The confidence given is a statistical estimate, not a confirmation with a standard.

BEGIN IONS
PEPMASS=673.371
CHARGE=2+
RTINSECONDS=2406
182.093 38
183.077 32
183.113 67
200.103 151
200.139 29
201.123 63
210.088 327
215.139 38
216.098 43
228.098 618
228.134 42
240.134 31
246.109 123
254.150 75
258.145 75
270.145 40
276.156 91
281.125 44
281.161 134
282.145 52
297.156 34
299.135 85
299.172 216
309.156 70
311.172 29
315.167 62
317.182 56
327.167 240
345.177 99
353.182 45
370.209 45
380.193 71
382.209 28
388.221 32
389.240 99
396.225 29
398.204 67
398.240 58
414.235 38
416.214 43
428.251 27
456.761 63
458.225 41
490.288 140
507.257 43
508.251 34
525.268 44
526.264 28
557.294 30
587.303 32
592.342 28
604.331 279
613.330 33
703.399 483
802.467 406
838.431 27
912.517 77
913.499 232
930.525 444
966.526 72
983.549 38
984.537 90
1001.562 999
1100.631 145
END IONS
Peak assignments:
276.16 y2 +EK
389.24 y3 +L
490.29 y4 +T
604.33 y5 +N
703.40 y6 +V
802.47 y7 +V
930.53 y8 +Q
1001.56 y9 +A
1100.63 y10 +V
246.11 b3 +GST
345.18 b4 +V
416.21 b5 +A
258.15 y2-H2O
587.30 y5-NH3
912.52 y8-H2O
913.50 y8-NH3
456.76 y8-H2O++
983.55 y9-H2O
984.54 y9-NH3
592.34 y11-H2O++
228.10 b3-H2O
327.17 b4-H2O
398.20 b5-H2O
526.26 b6-H2O
317.18 a4
388.22 a5
183.11 internal TV-H2O
200.10 internal AQ
200.14 internal QV-CO
201.12 internal TV
215.14 internal TL
216.10 internal NT
228.13 internal QV
297.16 internal VNT-H2O
299.17 internal VAQ
315.17 internal VNT
398.24 internal VAQV
414.24 internal VVNT
428.25 internal VNTL
458.23 internal NTLE
Interpretation: GSTVAQVVNTLEK, probability 0.99
Elemental formula: C57H100N16O21; Calculated mass: 1344.7249 Da; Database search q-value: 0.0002; Neutral mass: 1344.727 Da; Order taken from the database: G1-T3, E12-K13

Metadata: This one is from Chlorobaculum tepidum TLS. Conditions of this sample: material: extracellular sulfur globules; time: 40 hours post incubation. The digestion used trypsin. Acquired with HCD fragmentation.